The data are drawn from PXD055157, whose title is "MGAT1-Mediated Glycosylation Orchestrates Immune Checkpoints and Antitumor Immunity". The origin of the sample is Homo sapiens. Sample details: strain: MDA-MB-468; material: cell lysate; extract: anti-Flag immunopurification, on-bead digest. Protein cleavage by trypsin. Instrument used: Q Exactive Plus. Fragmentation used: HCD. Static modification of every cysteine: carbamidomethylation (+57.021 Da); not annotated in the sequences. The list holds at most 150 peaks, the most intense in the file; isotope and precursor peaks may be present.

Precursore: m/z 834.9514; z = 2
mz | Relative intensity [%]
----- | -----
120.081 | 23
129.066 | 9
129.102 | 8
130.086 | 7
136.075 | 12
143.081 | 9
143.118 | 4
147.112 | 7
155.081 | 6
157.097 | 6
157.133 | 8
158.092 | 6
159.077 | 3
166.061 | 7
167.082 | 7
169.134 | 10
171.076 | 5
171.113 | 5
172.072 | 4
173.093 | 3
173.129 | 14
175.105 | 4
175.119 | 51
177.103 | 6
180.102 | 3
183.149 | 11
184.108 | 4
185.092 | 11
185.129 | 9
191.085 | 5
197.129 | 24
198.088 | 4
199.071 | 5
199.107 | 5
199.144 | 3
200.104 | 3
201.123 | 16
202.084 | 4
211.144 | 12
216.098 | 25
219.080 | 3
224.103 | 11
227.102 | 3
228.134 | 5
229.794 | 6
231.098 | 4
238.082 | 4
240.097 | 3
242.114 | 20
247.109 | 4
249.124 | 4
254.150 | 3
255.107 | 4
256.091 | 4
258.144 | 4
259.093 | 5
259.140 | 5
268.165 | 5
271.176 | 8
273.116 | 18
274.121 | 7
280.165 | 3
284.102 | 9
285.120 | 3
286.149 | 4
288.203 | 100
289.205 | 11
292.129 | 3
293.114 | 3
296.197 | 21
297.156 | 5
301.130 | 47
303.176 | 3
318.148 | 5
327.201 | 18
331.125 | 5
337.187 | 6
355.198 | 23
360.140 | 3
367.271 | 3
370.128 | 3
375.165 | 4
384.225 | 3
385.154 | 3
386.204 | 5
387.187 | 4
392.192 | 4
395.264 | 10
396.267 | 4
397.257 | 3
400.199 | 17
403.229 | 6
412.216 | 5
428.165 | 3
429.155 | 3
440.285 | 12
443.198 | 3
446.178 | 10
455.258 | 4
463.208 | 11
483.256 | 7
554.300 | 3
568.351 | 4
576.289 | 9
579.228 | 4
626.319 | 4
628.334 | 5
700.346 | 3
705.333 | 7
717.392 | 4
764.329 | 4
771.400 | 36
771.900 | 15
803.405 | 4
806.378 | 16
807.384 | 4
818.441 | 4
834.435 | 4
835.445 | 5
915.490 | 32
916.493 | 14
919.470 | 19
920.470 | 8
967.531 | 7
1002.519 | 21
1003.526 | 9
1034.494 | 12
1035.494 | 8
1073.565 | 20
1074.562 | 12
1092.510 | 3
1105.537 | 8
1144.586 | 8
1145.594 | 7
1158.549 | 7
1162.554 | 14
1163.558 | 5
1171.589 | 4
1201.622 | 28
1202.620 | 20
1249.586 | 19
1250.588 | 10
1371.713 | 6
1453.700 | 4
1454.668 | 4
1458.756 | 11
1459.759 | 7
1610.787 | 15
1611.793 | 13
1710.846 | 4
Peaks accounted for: y1-NH3 = 158.092 | b2 = 159.077 | y1 = 175.119 | b3-H2O = 198.088 | b3 = 216.098 | int. GIG = 228.134 | int. GIS = 258.144 | y2-NH3 = 271.176 | y2 = 288.203 | y2 isotope = 289.205 | b5 = 386.204 | y3 = 403.229 | y8-NH3 2+ = 483.256
Putative peptide: GTGIGISTDILTHDIR
Confidence: probable, 90%
PTMs: none; Calculated monoisotopic mass: 1667.8842 Da; Matched intensity: 17%; Cleavages seen: 6 of 15; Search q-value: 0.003; Source protein: Protein unc-13 homolog C (UNC13C, Q8NB66); Residues: 399-414; Taxon: Homo sapiens; Order taken from the database: G1-T2, I4-G5, I6-H13